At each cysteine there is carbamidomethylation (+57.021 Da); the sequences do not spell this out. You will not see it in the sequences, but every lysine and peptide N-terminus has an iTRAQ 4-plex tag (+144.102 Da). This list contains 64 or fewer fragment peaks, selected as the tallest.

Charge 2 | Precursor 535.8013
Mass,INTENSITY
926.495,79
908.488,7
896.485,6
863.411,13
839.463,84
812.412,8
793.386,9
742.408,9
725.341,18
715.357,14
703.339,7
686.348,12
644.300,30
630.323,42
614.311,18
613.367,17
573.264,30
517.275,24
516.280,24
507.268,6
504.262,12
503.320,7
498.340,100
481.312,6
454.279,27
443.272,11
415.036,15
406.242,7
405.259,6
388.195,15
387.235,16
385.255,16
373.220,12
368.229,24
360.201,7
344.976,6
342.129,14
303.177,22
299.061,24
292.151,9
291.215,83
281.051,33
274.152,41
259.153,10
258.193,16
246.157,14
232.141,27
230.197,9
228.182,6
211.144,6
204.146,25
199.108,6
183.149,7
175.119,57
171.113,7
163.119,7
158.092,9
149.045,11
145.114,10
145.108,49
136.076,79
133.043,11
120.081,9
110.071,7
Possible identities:
1) SPEDLPLR: very high, 99%
Chemical formula: C44[13C]3H79N12[15N]O15
Error: -0.9 ppm
Explained intensity: 36%
Cleavages seen: 6 of 7
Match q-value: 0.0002
Peaks accounted for:
whole tag 145.108
y1-NH3 158.092
y1 175.119
a1 204.146
b1 232.141
int. PED 342.129
y3-NH3 368.229
y3 385.255
y4-NH3 481.312
y4 498.340
b4 573.264
y5 613.367
b5 686.348
y6 742.408
y7 839.463
b7 896.485

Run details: The sample was sourced from Mus musculus. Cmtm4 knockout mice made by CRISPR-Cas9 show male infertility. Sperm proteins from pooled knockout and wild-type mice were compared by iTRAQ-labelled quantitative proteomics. Digestion enzyme: trypsin. Mass spectrometer used: Q Exactive.